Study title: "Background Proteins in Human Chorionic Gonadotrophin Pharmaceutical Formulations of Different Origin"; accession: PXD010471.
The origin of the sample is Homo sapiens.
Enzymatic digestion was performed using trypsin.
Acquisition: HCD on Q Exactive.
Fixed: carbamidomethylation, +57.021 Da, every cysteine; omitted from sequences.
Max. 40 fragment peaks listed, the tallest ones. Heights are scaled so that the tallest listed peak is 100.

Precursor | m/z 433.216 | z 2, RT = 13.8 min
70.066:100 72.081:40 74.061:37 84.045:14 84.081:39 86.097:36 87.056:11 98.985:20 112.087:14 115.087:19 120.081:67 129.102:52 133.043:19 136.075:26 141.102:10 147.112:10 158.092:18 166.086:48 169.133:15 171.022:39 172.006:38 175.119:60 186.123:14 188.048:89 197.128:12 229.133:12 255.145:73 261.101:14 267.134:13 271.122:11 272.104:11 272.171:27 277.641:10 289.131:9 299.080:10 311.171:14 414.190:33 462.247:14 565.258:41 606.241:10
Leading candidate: unassigned